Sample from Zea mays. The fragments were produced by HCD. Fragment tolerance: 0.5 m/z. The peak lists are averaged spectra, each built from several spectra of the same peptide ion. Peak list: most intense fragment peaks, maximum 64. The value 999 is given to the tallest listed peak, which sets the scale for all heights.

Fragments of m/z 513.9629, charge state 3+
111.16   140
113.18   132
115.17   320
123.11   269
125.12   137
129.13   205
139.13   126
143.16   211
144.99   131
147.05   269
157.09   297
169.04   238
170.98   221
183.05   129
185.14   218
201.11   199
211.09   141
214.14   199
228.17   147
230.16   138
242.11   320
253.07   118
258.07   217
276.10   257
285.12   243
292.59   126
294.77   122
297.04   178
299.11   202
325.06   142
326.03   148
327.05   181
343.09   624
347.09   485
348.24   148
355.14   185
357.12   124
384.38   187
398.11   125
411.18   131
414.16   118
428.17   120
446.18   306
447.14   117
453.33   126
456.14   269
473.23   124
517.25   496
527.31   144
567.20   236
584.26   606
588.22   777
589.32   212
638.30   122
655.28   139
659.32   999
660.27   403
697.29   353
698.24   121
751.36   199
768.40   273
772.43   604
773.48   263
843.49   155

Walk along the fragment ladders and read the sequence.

The precursor has m/z 513.9629 and charge 3+, which gives a neutral mass of 1538.867 Da.

The y series goes from the C-terminus, and its starting value is water plus a proton (19.018):
y1 147.05: +128.03 = K/Q
y2 276.10: +129.05 = E
y3 347.09: +70.99 = A
y4 446.18: +99.09 = V
y5 517.25: +71.07 = A
y6 588.22: +70.97 = A
y7 659.32: +71.10 = A
y8 772.43: +113.11 = L/I
y9 843.49: +71.06 = A
Last y ion to whole peptide (MH+): 696.38 = an open gap

b series, reading in from the N-terminus, initial value a proton (1.007):
b2 228.17: +227.16 = possibly A + R, or K/Q + V, or L/I + N (order not shown)
b3 343.09: +114.92 = D
b4 456.14: +113.05 = L/I
b5 584.26: +128.12 = K/Q
b7 768.40: +184.14 = possibly A + L/I, or P + S (order not shown)

Across the two ladders, b 584.26 to the complement of y 843.49: 113.13 = L/I

That gives {227.16}DL(K/Q)LALAAAVAE(K/Q); these steps do not settle the rest. Mass does not tell L from I, so L stands for either.

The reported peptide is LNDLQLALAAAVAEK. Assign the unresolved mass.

The gap of 227.16 is LN, calculated 227.127.
Its calculated mass is 1538.867 Da, and the precursor gives 1538.867.

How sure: 99%
Peaks accounted for: y7 at 659.32, y6 at 588.22, b3 at 343.09, b5 at 584.26, y8 at 772.43, y5 at 517.25, y3 at 347.09, y7 13C at 660.27, b6 or b14²⁺ at 697.29, y4 at 446.18, b7 at 768.40, b4 at 456.14, y1 at 147.05, y8 13C at 773.48, y2 at 276.10, b5-NH3 at 567.20, y2-H2O at 258.07, y6 13C at 589.32, y9 at 843.49, b3-NH3 at 326.03, b2 at 228.17, b3-H2O at 325.06, b2-NH3 at 211.09, y6²⁺ at 294.77, y4-H2O or a4 at 428.17, y4 13C at 447.14